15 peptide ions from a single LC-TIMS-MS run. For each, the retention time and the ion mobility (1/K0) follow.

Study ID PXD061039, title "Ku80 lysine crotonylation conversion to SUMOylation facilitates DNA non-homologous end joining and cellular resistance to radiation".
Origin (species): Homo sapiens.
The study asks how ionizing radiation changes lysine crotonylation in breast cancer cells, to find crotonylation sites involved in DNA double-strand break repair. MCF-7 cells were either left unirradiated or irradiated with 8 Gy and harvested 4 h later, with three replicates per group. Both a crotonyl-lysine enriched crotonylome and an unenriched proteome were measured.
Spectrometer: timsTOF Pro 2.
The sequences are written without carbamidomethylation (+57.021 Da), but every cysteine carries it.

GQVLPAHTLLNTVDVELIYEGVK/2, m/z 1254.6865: 77.1 min, 1/K0 1.351
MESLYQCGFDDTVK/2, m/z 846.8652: 39.3 min, 1/K0 1.053
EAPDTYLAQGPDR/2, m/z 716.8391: 20.9 min, 1/K0 0.980
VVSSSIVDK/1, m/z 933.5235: 8.5 min, 1/K0 1.078
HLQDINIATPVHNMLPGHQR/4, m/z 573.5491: 34.2 min, 1/K0 0.874
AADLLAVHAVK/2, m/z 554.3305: 21.1 min, 1/K0 0.949
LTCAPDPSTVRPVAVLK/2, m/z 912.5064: 35.4 min, 1/K0 1.145
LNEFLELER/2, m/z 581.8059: 42.9 min, 1/K0 0.910
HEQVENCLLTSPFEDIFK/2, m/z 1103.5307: 73.4 min, 1/K0 1.236
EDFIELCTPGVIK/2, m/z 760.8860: 58.3 min, 1/K0 1.031
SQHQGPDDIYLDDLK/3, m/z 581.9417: 31.9 min, 1/K0 0.818
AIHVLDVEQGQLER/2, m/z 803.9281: 31.7 min, 1/K0 1.058
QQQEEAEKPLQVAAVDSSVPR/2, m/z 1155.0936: 29.1 min, 1/K0 1.242
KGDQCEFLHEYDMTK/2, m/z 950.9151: 23.1 min, 1/K0 1.121
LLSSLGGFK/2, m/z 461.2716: 33.5 min, 1/K0 0.808